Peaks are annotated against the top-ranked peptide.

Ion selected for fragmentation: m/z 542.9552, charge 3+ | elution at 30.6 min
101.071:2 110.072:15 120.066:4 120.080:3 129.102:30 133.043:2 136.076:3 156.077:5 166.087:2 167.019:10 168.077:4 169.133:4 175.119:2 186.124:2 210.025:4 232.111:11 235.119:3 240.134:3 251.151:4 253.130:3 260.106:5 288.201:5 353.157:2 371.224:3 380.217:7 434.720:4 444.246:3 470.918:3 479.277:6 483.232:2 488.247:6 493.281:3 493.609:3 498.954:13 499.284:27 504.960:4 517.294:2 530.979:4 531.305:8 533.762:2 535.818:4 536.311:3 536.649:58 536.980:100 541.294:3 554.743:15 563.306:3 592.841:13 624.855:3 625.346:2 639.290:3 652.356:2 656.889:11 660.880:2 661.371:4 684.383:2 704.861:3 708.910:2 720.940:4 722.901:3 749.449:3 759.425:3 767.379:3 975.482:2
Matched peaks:
| m/z | ion |
|---|---|
| 110.072 | imm H |
| 120.066 | y1 |
| 133.043 | a1 |
| 232.111 | a2 |
| 260.106 | b2 |
| 380.217 | y7(2+) |
| 434.720 | b7(2+) |
| 563.306 | y5 |
| 639.290 | b5 |
| 684.383 | y12(2+) |
| 704.861 | b12(2+) |
| 759.425 | y7 |
| 767.379 | b6 |
Top hit: C[+57.0215]VLHEKTPVSEKVT (strong)
PTMs: carbamidomethylation on C1
Molecular formula: C70H119N19O23S
Monoisotopic mass: 1625.8447 Da
Explained intensity: 14%
From protein: Albumin (ALB, P02769)
Position in protein: 484-497
Cleavage: one end was not made by the enzyme
Order not fixed by the main ion series: C1-V2, L3-E5, P8-V9, S10-K12

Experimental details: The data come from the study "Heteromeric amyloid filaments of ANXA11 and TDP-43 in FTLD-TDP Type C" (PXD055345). Organism(s): Homo sapiens. The sample: material: prefrontal cortex, sarkosyl-insoluble filament extract; clinical group: FTLD-TDP type C; extract: sarkosyl-insoluble, chymotrypsin digest; fraction: 2. Proteolysis: chymotrypsin. Instrument and fragmentation method: Q Exactive Plus, HCD.